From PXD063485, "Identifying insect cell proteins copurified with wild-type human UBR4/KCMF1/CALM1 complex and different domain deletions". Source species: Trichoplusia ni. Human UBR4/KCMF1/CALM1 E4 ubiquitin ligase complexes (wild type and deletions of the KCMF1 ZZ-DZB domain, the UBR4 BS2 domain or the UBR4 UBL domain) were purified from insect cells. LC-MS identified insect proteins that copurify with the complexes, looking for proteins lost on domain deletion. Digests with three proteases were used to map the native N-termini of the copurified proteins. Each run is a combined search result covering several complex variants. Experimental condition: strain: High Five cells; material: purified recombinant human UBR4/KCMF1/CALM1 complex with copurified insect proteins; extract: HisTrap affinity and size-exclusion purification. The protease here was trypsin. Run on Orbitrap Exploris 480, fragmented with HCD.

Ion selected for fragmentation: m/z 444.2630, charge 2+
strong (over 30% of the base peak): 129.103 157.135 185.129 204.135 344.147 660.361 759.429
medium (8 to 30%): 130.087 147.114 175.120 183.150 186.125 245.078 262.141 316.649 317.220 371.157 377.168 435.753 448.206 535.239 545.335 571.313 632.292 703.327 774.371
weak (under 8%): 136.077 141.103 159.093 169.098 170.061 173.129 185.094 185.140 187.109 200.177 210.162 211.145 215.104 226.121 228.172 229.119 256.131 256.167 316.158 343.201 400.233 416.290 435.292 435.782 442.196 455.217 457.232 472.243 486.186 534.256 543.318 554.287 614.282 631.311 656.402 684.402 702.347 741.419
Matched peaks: 147.114 y1 +K, 204.135 y2 +G, 317.220 y3 +I, 416.290 y4 +V, 545.335 y5 +E, 660.361 y6 +D, 759.429 y7 +V, 228.172 b2 +KV, 343.201 b3 +D, 472.243 b4 +E, 571.313 b5 +V, 684.402 b6 +I, 741.419 b7 +G, 129.103 y1-18, 130.087 y1-17, 186.125 y2-18, 187.109 y2-17, 210.162 b2-18, 211.145 b2-17, 455.217 b4-17, 554.287 b5-17, 200.177 a2, 543.318 a5, 656.402 a6, 435.753 p-17^2, 344.147 VDE internal, 457.232 DEVI internal
Shortlist:
1. KVDEVIGK 0.99
Theoretical neutral mass: 886.5124 Da
Mass error: -1.1 ppm
Intensity explained: 56%
Backbone bonds with an ion: 7 of 7
Source protein: Protein ERGIC-53 (LOC113500159, A0A7E5W8Y5)
Neutral mass: 886.511 Da
Order not fixed by the main ion series: none